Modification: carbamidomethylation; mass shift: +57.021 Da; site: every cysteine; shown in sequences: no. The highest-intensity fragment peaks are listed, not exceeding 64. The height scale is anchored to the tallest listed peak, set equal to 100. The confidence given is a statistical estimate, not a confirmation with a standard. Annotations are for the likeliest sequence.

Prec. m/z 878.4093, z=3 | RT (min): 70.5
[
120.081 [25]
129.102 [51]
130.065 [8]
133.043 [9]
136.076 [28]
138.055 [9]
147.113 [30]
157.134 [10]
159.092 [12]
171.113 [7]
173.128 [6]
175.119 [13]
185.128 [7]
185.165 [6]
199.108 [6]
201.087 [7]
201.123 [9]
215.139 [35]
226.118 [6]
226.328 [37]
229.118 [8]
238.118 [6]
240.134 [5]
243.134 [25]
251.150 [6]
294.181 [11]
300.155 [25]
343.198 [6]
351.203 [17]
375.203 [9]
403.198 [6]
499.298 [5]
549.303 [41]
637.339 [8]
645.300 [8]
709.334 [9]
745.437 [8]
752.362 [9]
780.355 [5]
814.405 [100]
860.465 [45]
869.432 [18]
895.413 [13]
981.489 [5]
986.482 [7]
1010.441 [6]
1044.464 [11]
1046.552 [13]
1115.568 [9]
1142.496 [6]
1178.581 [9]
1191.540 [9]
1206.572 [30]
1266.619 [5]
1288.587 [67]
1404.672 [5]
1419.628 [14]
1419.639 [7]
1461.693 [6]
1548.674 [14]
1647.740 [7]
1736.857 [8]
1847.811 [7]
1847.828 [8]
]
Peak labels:
147.11 y1
637.34 y6
752.36 y7
1044.46 y9
1191.54 y10
1288.59 y11
1419.63 y12
1548.67 y13
1647.74 y14
1847.81 y16
243.13 b2
300.16 b3
986.48 b11
129.10 y1-H2O
215.14 a2
343.20 internal ATVA
780.36 internal PFYEDK
120.08 imm. F
136.08 imm. Y
Proposed peptides:
* LEGAGSATVAEVEMPFYEDKSGMSK (99%)
PTMs: none
Formula: C113H177N27O41S2
Calculated mass: 2632.2037 Da
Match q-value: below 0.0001
Species: Rattus norvegicus

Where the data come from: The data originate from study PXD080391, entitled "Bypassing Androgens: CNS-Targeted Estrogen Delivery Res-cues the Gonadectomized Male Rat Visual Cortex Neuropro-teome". Organism(s): Rattus norvegicus. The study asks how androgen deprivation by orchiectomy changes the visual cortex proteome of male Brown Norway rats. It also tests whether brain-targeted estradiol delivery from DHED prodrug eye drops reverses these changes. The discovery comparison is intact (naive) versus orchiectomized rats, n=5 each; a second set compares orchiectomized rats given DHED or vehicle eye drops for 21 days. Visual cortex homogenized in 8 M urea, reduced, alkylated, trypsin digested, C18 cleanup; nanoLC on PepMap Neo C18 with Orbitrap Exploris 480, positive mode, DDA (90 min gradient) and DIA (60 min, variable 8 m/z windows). Sample details: strain: Brown Norway; material: visual cortex; treatment: orchiectomy. Cleavage enzyme: trypsin. For these measurements the instrument was Orbitrap Exploris 480.